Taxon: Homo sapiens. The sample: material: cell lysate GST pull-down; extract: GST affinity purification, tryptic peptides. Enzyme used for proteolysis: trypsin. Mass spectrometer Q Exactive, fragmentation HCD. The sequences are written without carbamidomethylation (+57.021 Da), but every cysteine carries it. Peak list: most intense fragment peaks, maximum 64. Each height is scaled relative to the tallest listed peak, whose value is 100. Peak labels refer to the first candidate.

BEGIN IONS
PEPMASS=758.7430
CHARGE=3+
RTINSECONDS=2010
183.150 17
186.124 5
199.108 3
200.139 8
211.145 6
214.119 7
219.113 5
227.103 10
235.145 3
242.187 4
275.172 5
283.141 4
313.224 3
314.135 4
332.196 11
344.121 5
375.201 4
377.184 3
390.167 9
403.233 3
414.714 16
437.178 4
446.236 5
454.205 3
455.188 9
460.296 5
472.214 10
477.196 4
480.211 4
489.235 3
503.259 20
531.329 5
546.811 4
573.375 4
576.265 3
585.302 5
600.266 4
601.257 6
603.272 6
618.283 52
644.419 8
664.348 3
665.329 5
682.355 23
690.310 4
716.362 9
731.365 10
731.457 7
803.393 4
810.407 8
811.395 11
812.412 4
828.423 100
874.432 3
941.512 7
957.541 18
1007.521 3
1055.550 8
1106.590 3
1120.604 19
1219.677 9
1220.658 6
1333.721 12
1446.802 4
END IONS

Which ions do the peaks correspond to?
LP-CO internal = 183.150, GK internal = 186.124, PE-CO internal = 199.108, KA internal = 200.139, LP internal = 211.145, VN internal = 214.119, AF internal = 219.113, PE internal = 227.103, b2 = 242.187, y2 = 275.172, b3 = 313.224, SPE internal = 314.135, y3 = 332.196, N[Deamidated]GNG internal = 344.121, YVN internal = 377.184, PEY internal = 390.167, AFLA internal = 403.233, y8++ = 414.714, y4 = 446.236, b4 = 460.296, SPEY internal = 477.196, PEYV internal = 489.235, y5 = 503.259, b5 = 573.375, y6-NH3 = 601.257, y6 = 618.283, b6 = 644.419, PEYVNL internal = 716.362, y7 = 731.365, b7 = 731.457, y8-NH3 = 811.395, y8 = 828.423, y9 = 941.512, b9 = 957.541, y10 = 1055.550, b10 = 1120.604, b11 = 1219.677, b12 = 1333.721, b13 = 1446.802

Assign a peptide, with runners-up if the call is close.
LKAFLASPEYVNLPIN[Deamidated]GNGKQ
Posterior probability: 98%
Lower-ranked matches: none in contention